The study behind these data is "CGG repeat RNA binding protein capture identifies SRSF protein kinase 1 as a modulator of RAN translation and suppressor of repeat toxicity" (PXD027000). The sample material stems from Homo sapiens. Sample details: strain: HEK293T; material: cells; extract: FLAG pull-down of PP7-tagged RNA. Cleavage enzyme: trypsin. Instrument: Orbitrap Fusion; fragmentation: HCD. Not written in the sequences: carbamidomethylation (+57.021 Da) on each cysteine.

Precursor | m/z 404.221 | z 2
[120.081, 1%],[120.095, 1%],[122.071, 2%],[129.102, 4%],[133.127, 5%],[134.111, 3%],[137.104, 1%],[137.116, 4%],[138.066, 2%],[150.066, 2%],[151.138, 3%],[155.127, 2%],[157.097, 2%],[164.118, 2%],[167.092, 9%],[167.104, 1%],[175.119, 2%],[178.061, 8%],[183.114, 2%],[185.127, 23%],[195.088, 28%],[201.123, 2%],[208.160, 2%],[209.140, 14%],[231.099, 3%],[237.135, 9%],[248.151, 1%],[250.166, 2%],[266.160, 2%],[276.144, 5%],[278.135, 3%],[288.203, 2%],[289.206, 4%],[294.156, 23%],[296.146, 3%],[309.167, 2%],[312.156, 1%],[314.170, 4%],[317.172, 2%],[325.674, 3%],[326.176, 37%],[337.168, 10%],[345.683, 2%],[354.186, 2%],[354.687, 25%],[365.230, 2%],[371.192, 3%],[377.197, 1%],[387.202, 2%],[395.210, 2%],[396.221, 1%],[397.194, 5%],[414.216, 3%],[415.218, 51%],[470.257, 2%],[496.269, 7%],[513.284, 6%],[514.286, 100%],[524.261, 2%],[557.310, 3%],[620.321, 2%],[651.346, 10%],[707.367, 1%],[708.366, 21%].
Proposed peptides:
* VGHVTER(+10), 99%
Matched intensity: 77%
Bonds covered: 6 of 6
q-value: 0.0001
Measured neutral mass: 806.427 Da
Assignments: y1 at 185.127; y2 at 314.170; y3 at 415.218; y4 at 514.286; y5 at 651.346; y5^2+ at 326.176; y6 at 708.366; y6^2+ at 354.687; b2 at 157.097; b3 at 294.156; y5-H2O^2+ at 317.172; y6-H2O^2+ at 345.683; b3-H2O at 276.144; a2 at 129.102; a3 at 266.160; int(GH-CO) at 167.092; int(VT-H2O) at 183.114; int(GH) at 195.088; int(VT) at 201.123; int(HV-CO) at 209.140; int(TE) at 231.099; int(HV) at 237.135